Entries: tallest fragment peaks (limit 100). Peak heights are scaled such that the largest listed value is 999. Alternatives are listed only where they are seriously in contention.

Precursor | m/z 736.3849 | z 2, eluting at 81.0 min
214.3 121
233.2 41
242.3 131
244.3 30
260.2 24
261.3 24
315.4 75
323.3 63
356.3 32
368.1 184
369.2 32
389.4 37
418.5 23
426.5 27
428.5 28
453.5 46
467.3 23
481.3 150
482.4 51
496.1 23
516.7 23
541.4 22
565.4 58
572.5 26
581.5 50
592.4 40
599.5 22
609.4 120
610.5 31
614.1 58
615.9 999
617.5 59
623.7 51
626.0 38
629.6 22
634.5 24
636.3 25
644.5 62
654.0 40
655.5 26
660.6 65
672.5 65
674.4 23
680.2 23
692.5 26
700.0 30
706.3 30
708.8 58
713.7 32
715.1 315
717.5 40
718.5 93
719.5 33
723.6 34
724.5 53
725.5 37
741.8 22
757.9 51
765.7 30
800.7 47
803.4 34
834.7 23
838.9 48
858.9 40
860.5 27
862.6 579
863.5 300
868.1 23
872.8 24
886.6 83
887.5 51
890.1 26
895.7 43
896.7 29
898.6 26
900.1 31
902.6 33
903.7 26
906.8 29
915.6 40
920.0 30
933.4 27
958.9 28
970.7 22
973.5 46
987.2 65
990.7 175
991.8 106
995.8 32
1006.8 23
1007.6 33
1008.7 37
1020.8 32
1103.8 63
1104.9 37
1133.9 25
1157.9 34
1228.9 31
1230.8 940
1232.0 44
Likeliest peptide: [Carbamidomethyl]-ALPFWNEEIAPK
Confidence: outside chance, 25%
Other candidates: GYFIQPTVFGDVK isolated at M+1 - outside chance, 10%; none of these - favoured, 65%
Different peptides fit this precursor.
Assignments for the leading candidate: a2 at 214.3 | b2 at 242.3 | y2 at 244.3 | y3 at 315.4 | y4 at 428.5 | y10++ at 615.9 | a5 at 644.5 | b7-NH3 at 898.6 | b7 at 915.6 | b10 at 1228.9 | y10 at 1230.8

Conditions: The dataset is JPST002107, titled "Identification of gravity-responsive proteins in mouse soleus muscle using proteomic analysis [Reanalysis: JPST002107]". The biological source of the sample is Mus musculus. Experimental condition: strain: C57BL/6J; material: soleus muscle; treatment: spaceflight. Enzyme: trypsin. Source instrument: LTQ Orbitrap Elite. Fragment tolerance: 0.5 m/z.